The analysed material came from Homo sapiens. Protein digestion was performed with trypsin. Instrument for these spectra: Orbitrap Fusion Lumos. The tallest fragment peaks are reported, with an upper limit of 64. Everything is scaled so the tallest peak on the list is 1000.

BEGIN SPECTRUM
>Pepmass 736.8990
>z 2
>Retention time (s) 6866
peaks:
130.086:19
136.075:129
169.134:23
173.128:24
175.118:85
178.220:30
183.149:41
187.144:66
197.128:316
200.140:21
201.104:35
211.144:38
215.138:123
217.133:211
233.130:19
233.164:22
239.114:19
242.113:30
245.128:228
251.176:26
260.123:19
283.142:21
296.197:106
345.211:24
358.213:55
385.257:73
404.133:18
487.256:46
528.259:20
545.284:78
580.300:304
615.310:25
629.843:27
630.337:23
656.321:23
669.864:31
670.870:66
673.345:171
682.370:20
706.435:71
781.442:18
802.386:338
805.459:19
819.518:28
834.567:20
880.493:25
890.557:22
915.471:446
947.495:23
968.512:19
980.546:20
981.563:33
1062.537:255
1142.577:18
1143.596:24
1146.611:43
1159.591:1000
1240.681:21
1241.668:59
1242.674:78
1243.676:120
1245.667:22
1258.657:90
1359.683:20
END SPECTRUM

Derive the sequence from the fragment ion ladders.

The precursor is at m/z 736.8990, its charge is 2+, and its neutral mass is 1471.783 Da.

The y ions, taken from the C-terminus, build up from water plus a proton (19.018):
y1 175.118: +156.100 = R
y3 385.257: +210.139 = a gap that could be L/I + P
y4 545.284: +160.027 = C(+57.02)
y5 673.345: +128.061 = Q
y6 802.386: +129.041 = E
y7 915.471: +113.085 = L/I
y8 1062.537: +147.066 = F
y9 1159.591: +97.054 = P
y10 1258.657: +99.066 = V
MH+ exceeds the last y ion by 214.13, corresponding to a gap that could be L/I + T

These steps get as far as <214.13>VPFLEQC(cam)<210.139>R, leaving the gaps open. Each L may be isoleucine.

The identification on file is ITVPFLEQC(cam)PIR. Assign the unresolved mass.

214.13 = IT (calculated 214.132)
210.139 = PI (calculated 210.137)
Its calculated mass is 1471.786 Da, and the precursor gives 1471.783.

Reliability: 99%
What each peak is: 175.12 (y1), 385.26 (y3), 545.28 (y4), 673.35 (y5), 802.39 (y6), 915.47 (y7), 1062.54 (y8), 1159.59 (y9), 580.30 (y9^2+), 1258.66 (y10), 215.14 (b2), 528.26 (y4-NH3), 656.32 (y5-NH3), 197.13 (b2-H2O), 296.20 (b3-H2O), 187.14 (a2), 183.15 (int PI-CO), 211.14 (int PI), 217.13 (int PF-CO), 245.13 (int PF), 358.21 (int PFL), 487.26 (int PFLE), 615.31 (int PFLEQ)